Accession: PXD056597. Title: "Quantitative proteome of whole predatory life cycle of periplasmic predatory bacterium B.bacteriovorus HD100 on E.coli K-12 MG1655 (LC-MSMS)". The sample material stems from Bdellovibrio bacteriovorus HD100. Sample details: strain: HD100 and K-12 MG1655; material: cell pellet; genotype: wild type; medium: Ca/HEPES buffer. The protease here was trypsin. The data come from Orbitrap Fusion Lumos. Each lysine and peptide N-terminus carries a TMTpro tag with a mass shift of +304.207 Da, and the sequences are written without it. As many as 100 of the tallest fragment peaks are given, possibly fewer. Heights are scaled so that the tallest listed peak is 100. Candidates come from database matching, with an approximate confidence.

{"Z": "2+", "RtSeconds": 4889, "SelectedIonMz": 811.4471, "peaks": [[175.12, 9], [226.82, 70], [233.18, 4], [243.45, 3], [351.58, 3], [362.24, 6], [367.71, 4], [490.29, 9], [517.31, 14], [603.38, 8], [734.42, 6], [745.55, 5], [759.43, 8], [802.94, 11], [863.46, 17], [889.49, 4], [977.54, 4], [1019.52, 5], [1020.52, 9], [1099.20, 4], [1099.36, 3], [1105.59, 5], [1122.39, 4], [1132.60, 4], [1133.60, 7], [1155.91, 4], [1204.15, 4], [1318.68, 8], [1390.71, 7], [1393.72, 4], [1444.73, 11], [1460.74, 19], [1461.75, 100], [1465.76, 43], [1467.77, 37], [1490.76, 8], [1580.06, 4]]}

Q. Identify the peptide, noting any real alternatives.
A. GQLMEIESALAR (high, 99%)

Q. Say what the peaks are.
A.
ion	m/z
y1	175.12
b1	362.24
b2	490.29
y5	517.31
b3	603.38
b4	734.42
y7	759.43
precursor-NH3 2+	802.94
b5	863.46
y9	1019.52
b7	1105.59
y10	1132.60

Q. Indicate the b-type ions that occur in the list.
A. b1, b2, b3, b4, b5 and b7.

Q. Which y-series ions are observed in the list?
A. y1, y5, y7, y9 and y10.